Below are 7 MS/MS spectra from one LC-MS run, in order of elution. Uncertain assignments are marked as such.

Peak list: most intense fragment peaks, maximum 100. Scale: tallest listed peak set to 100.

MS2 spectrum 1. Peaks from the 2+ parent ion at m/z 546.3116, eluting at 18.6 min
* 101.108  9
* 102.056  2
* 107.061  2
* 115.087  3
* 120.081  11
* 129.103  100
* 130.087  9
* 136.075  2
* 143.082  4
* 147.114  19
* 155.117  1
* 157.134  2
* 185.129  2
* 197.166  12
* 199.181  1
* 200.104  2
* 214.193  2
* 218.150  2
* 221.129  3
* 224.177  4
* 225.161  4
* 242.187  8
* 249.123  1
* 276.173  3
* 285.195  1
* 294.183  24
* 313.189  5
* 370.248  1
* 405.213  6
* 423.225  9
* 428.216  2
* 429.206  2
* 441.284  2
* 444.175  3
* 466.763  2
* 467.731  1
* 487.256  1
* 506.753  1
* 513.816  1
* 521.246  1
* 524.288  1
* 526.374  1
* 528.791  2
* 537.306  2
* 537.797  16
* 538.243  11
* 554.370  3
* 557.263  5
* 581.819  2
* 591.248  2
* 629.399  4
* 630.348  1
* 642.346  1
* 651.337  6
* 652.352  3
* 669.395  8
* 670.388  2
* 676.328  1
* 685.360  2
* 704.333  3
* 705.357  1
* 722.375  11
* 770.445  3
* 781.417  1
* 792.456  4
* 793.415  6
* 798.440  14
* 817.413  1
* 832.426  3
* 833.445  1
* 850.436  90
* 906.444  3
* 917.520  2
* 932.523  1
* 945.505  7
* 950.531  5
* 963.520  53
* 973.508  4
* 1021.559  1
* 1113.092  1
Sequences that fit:
  KLGAAIDEFK (confidence 0.99)
Modifications: none; Calculated monoisotopic mass: 1090.6023 Da; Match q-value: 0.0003
Fragment ions:
mz,ion
129.103,y1-18
850.436,y8
963.520,y9
294.183,y2
147.114,y1
537.797,precursor-17^2
798.440,b8
120.081,imm. F
722.375,y6
101.108,a1
423.225,y3
130.087,y1-17
242.187,b2
669.395,b7
945.505,b9
405.213,y3-18
651.337,y5
793.415,y7
313.189,int(LGAA)
224.177,b2-18
225.161,b2-17
143.082,int(AA)
115.087,int(AA-28)
276.173,y2-18
554.370,b6
832.426,y8-18
770.445,a8
200.104,int(GAA)
441.284,b5
157.134,int(AI-28)
214.193,a2
537.306,precursor-18^2
102.056,imm. E
185.129,int(AI)
781.417,b8-17
705.357,y6-17
526.374,a6
370.248,b4

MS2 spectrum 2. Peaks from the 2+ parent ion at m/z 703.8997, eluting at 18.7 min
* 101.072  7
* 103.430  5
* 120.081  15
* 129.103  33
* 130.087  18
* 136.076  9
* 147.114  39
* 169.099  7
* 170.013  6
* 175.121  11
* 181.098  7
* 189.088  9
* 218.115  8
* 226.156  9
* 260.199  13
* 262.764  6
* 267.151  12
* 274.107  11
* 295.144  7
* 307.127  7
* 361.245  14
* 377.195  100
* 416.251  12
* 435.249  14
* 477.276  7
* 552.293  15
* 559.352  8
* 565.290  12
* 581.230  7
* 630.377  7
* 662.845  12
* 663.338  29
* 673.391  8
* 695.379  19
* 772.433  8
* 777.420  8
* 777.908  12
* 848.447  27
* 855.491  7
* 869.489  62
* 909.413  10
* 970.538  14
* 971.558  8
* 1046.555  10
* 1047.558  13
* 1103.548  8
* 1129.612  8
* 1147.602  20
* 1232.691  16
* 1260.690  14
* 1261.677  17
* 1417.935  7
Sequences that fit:
  FFTRPQAPTTLK (confidence 0.99)
Modifications: none; Calculated monoisotopic mass: 1405.7718 Da; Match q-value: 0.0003
Fragment ions:
mz,ion
147.114,y1
129.103,y1-18
848.447,b7
1147.602,b10
695.379,precursor-17^2
130.087,y1-17
1232.691,a11
120.081,imm. F
552.293,b4
1260.690,b11
361.245,y3
260.199,y2
565.290,b10-18^2
267.151,a2
1046.555,b9
777.420,b6
559.352,y5
295.144,b2
855.491,y8
101.072,imm. Q
630.377,y6

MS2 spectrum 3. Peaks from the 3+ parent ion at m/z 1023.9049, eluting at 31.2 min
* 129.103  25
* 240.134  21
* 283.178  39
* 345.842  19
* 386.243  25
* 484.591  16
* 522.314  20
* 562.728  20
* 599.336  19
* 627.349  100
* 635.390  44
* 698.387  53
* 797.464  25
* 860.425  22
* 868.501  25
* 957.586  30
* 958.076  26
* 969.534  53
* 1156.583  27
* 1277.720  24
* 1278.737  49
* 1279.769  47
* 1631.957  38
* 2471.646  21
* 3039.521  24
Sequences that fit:
  LGMTLTQDQPAPGKPAALPLVTAVAPGSPAAK with an M+1 precursor (confidence 0.85)
Modifications: none; Calculated monoisotopic mass: 3067.6740 Da; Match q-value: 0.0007
Fragment ions:
mz,ion
627.349,y7
698.387,y8
969.534,y11
1278.737,y14
283.178,int(PGK)
1156.583,b11
129.103,y1-18
868.501,y10
797.464,y9
386.243,y4
860.425,b8
240.134,int(PAA)
599.336,b6-18

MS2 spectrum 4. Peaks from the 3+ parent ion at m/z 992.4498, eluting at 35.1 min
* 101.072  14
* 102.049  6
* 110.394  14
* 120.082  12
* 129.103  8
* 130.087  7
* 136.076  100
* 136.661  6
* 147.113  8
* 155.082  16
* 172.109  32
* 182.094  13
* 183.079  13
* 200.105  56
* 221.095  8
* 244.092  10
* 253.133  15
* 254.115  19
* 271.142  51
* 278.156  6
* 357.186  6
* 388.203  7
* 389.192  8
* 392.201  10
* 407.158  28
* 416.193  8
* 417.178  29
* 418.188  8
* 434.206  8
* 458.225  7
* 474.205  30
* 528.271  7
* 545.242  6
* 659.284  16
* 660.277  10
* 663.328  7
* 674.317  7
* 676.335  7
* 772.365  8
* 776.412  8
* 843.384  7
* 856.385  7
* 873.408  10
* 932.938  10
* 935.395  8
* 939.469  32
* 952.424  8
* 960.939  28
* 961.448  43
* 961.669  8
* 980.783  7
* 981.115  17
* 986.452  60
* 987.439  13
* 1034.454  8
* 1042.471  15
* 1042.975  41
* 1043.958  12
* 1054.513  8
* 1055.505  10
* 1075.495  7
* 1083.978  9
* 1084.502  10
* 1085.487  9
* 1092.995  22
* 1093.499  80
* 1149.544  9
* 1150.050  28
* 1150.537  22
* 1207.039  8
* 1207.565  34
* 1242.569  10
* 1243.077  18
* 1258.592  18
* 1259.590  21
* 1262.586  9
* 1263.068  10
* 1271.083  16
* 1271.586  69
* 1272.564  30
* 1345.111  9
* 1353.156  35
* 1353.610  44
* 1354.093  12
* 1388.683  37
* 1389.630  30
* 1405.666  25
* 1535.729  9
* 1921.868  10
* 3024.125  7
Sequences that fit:
  QAAYGADITYGTNNEFGFDYLRDNMK with an M+1 precursor (confidence 0.90)
Modifications: none; Calculated monoisotopic mass: 2973.3239 Da; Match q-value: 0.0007
Fragment ions:
mz,ion
136.076,imm. Y
1093.499,b11-18
1271.586,y22^2 isotope
986.452,precursor-17^3
200.105,b2
271.142,b3
961.448,y16^2 isotope
1042.975,y17^2 isotope
172.109,a2
939.469,y7
474.205,b5-17
417.178,b4-17
407.158,int(YGAD)
960.939,y16^2
1150.050,y19^2 isotope
1405.666,y11
1092.995,y18^2
1259.590,y10 isotope
254.115,y4^2
1258.592,y10
1243.077,y21^2 isotope
659.284,b7-18
1271.083,y22^2
1042.471,y17^2
253.133,b3-18
101.072,a1
182.094,b2-18
183.079,b2-17
120.082,imm. F
1242.569,y21^2
392.201,y3
660.277,b7-17
873.408,b9-18
1149.544,y19^2
1262.586,y22-17^2
1083.978,y18-18^2
952.424,y16-17^2
129.103,y1-18
416.193,b4-18
776.412,y6
772.365,b8-18
434.206,b4
221.095,int(YG)
147.113,y1
1207.039,y20^2
1054.513,y8
663.328,y5
130.087,y1-17
278.156,y2
545.242,b6-17

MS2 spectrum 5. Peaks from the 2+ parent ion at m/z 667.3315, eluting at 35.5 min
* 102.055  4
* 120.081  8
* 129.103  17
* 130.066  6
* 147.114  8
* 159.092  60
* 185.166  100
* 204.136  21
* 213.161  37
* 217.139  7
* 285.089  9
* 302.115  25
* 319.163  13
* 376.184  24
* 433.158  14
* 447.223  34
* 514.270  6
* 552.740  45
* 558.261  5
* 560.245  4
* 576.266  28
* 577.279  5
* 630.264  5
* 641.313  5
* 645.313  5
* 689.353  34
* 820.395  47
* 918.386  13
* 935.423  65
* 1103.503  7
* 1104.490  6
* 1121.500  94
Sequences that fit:
  LVWDMLEAGN(deam)GK (confidence 0.99)
Modifications: deamidation on N10; Calculated monoisotopic mass: 1332.6384 Da; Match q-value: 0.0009
Fragment ions:
mz,ion
185.166,a2
1121.500,y10
935.423,y9
159.092,imm. W
820.395,y8
552.740,y10-17^2
213.161,b2
447.223,y5
689.353,y7
576.266,y6
302.115,int(WD)
376.184,y4
204.136,y2
129.103,y1-18
433.158,int(WDM)
319.163,y3
918.386,y9-17
147.114,y1
1103.503,y10-18
514.270,b4
1104.490,y10-17
645.313,b5
558.261,y6-18
102.055,imm. E

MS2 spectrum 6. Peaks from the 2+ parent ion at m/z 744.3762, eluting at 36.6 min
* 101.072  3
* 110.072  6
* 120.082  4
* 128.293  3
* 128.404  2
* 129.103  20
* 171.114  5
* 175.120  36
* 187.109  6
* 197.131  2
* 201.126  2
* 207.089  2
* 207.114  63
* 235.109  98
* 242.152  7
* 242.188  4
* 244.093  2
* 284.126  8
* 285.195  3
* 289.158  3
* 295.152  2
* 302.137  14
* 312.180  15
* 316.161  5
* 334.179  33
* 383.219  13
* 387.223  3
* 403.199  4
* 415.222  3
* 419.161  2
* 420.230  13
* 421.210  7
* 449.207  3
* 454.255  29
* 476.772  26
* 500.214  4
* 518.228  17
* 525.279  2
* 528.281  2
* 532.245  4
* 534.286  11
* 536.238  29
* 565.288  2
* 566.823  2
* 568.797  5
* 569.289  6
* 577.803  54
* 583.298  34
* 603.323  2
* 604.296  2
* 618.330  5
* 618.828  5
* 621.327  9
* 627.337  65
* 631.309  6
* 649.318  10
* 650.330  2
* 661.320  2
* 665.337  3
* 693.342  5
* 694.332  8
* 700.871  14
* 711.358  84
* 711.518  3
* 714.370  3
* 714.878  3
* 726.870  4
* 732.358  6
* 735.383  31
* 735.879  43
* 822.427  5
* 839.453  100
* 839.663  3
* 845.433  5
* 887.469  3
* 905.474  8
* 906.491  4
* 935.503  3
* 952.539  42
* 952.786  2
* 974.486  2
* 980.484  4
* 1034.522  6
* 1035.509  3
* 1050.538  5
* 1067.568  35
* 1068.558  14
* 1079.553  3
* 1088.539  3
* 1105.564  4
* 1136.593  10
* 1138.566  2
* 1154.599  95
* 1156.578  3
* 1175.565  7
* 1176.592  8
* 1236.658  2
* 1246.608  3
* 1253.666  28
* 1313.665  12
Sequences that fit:
  LGAASNELAQMVHF (confidence 0.70)
Fragment ions:
mz,ion
735.879,precursor-18^2 isotope
735.383,precursor-18^2
242.152,b3
1175.565,y10
732.358,y6
110.072,imm. H
171.114,b2
845.433,y7
120.082,imm. F
1088.539,y9
1246.608,y11
101.072,imm. Q
661.320,y5
974.486,y8

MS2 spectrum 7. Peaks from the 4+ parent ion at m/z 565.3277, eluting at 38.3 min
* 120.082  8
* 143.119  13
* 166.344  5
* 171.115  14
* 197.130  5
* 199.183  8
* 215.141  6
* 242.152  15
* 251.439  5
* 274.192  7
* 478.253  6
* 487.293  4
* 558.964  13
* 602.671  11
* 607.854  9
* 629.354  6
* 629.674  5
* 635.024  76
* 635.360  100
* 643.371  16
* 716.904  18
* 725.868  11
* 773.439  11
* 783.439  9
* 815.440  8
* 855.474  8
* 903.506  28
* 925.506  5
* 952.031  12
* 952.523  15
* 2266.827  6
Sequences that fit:
  VAALPPYLFAEIDRVKAEVR with an M+1 precursor (confidence 0.90)
Modifications: none; Calculated monoisotopic mass: 2256.2630 Da; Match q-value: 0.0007
Fragment ions:
mz,ion
635.360,y16^3 isotope
635.024,y16^3
903.506,y15^2
716.904,y12^2
643.371,y11^2
242.152,b3
171.115,b2
143.119,a2
952.031,y16^2
602.671,y15^3
773.439,y13^2
607.854,y10^2
120.082,imm. F
274.192,y2

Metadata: Conditions of this sample: material: cells; genotype: wild type; treatment: electron donor: ethanol; dose: 20 mM; medium: sulfate basal medium with cobalt and vitamin B12; time: mid-exponential phase. The proteins had been digested by trypsin. Setup: Orbitrap Exploris 480, HCD.